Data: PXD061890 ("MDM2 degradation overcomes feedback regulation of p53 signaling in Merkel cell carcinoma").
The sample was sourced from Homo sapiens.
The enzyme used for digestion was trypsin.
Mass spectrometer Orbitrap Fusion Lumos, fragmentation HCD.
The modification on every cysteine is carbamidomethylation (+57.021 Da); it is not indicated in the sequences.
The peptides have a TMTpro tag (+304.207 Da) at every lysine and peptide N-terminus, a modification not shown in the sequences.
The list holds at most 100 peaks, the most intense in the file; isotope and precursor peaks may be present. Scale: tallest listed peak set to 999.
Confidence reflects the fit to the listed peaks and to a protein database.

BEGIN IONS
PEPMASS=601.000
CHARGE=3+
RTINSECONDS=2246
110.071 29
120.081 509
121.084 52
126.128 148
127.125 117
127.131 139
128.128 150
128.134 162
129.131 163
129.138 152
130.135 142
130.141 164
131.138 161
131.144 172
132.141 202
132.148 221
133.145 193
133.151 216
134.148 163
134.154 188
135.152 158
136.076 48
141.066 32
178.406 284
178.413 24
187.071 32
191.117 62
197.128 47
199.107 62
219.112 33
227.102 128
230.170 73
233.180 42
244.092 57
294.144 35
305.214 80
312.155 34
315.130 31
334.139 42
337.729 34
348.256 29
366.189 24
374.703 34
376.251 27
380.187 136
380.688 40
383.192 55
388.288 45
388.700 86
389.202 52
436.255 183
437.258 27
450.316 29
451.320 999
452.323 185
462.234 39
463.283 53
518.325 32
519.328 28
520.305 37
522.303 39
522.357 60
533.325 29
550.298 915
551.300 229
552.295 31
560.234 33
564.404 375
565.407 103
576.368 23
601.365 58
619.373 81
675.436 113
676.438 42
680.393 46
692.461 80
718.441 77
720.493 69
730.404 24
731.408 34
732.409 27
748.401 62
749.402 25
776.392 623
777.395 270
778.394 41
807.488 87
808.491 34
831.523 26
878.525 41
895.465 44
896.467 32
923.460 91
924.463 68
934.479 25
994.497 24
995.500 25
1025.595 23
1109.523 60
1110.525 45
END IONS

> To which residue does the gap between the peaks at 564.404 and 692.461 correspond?
The gap amounts to 128.057; the matching residue is glutamine (Q) at residue mass 128.059.

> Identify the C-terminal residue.
Lysine (K)

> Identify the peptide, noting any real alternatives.
MNPEFADQIK, 99%

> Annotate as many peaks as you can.
120.081 [Imm-F] | 121.084 [Imm-F+i] | 126.128 [reporter ion] | 127.125 [reporter ion] | 127.131 [reporter ion] | 128.128 [reporter ion] | 128.134 [reporter ion] | 129.131 [reporter ion] | 129.138 [reporter ion] | 130.135 [reporter ion] | 130.141 [reporter ion] | 131.138 [reporter ion] | 131.144 [reporter ion] | 132.141 [reporter ion] | 132.148 [reporter ion] | 133.145 [reporter ion] | 133.151 [reporter ion] | 134.148 [reporter ion] | 134.154 [reporter ion] | 135.152 [reporter ion] | 187.071 [int. AD] | 191.117 [int. FA-28] | 199.107 [int. PE-28] | 219.112 [int. FA] | 227.102 [int. PE] | 244.092 [int. DQ] | 305.214 [whole tag] | 315.130 [int. ADQ] | 334.139 [int. FAD] | 436.255 [b(1)] | 437.258 [b(1)+i] | 451.320 [y(1)] | 452.323 [y(1)+i] | 522.303 [a(2)] | 550.298 [b(2)] | 551.300 [b(2)+i] | 560.234 [int. PEFAD] | 564.404 [y(2)] | 565.407 [y(2)+i] | 675.436 [y(3)-17] | 676.438 [y(3)-17+i] | 692.461 [y(3)] | 748.401 [a(4)] | 749.402 [a(4)+i] | 776.392 [b(4)] | 777.395 [b(4)+i] | 778.394 [b(4)+2i] | 807.488 [y(4)] | 808.491 [y(4)+i] | 878.525 [y(5)] | 895.465 [a(5)] | 896.467 [a(5)+i] | 923.460 [b(5)] | 924.463 [b(5)+i] | 994.497 [b(6)] | 995.500 [b(6)+i] | 1025.595 [y(6)] | 1109.523 [b(7)] | 1110.525 [b(7)+i]